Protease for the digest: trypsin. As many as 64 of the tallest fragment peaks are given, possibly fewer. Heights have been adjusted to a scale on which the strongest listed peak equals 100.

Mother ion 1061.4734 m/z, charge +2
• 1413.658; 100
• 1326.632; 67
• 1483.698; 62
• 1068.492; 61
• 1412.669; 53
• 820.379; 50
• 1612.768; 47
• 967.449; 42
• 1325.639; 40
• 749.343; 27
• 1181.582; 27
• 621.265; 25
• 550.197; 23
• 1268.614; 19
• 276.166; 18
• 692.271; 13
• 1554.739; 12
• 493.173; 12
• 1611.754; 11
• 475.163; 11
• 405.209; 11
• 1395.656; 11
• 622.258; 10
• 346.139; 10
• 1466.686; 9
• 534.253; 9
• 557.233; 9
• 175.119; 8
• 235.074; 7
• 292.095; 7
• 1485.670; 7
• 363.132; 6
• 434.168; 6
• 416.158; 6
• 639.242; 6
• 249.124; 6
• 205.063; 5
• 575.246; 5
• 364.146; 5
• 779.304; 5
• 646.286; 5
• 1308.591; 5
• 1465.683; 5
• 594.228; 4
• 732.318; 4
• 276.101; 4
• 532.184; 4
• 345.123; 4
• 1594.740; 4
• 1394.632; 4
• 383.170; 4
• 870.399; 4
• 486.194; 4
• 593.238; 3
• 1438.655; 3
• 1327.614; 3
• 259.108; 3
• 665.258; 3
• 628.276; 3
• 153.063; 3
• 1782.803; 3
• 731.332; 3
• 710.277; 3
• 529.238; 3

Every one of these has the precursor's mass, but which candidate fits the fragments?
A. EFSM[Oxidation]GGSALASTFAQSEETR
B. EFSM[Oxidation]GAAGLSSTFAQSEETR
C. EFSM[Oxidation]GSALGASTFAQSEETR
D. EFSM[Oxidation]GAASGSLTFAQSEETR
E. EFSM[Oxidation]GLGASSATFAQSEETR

EFSM[Oxidation]GAASGSLTFAQSEETR (D). b and y ions matched: 11 for A, 15 for B, 11 for C, 18 for D and 11 for E.

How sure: 0.99
What each peak is: 175.119 [y1], 205.063 [internal M[Oxidation]G], 235.074 [internal SM[Oxidation]], 249.124 [a2], 259.108 [b2-H2O], 276.101 [internal M[Oxidation]GA], 276.166 [y2], 292.095 [internal SM[Oxidation]G], 346.139 [b3-H2O], 363.132 [internal SM[Oxidation]GA], 364.146 [b3], 405.209 [y3], 493.173 [b4-H2O], 534.253 [y4], 550.197 [b5-H2O], 575.246 [b6-CH4SO], 639.242 [b6], 646.286 [b7-CH4SO], 692.271 [b7-H2O], 710.277 [b7], 731.332 [y6-H2O], 732.318 [y6-NH3], 749.343 [y6], 779.304 [b8-H2O], 820.379 [y7], 967.449 [y8], 1068.492 [y9], 1181.582 [y10], 1268.614 [y11], 1308.591 [y12-NH3], 1325.639 [y12], 1395.656 [y13-NH3], 1412.669 [y13], 1465.683 [y14-H2O], 1466.686 [y14-NH3], 1483.698 [y14], 1554.739 [y15], 1594.740 [y16-NH3], 1611.754 [y16]